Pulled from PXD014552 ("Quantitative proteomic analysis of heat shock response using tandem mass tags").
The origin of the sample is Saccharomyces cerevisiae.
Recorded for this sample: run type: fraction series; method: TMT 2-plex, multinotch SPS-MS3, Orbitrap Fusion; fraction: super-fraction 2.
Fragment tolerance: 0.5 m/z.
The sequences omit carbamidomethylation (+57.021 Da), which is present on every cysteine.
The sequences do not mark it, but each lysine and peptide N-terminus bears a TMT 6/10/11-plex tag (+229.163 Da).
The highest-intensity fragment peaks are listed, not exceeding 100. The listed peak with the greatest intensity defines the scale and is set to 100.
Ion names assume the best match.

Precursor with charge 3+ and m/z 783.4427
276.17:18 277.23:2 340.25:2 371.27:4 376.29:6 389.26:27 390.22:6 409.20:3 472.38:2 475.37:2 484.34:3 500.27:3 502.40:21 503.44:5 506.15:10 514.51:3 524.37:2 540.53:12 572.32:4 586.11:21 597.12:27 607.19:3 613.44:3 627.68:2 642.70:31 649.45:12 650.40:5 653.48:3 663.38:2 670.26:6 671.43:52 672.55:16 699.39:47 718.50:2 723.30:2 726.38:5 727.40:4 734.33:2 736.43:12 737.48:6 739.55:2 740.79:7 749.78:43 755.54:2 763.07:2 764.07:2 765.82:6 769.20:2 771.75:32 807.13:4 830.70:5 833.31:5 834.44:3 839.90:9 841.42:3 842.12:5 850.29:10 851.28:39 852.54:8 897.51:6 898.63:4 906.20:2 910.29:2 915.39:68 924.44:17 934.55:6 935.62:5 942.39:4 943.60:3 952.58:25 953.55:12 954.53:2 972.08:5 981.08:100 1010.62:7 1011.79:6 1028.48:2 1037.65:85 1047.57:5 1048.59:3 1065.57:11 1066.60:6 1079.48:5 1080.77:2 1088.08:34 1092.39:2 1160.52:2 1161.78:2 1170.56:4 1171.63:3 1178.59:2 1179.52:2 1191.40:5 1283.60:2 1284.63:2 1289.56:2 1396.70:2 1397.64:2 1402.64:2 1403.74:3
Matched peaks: y2 (276.17), y3 (389.26), y4 (502.40), y5 (649.45), y6 (736.43), y7 (851.28), y8 (952.58), y9 (1065.57), y12(2+) (726.38), y14(2+) (839.90), b3 (572.32), b4 (671.43), b6 (897.51), b7 (1010.62), b8 (1170.56), b8(2+) (586.11), b9(2+) (642.70), b10(2+) (699.39), b11(2+) (749.78), b12(2+) (807.13), b13(2+) (850.29), b14(2+) (924.44), b17(2+) (1088.08), y3-H2O (371.27), y4-H2O (484.34), y8-H2O (934.55), y9-H2O (1047.57), b4-H2O (653.48), y3 iso1 (390.22), y4 iso1 (503.44), y5 iso1 (650.40), b4 iso1 (672.55), y6 iso1 (737.48), b6 iso1 (898.63), y8 iso1 (953.55), y9 iso1 (1066.60)
Top candidate: QLTVPELCLLTDSFILTR
Match confidence: very high
PTMs: only the fixed ones; Formula: C103[13C]4H179N24[15N]O31S; Calculated mass: 2347.3024 Da; Matched intensity: 51%; Bonds covered: 14 of 17; From protein: Probable metalloprotease ARX1 (ARX1, Q03862); Taxon: Saccharomyces cerevisiae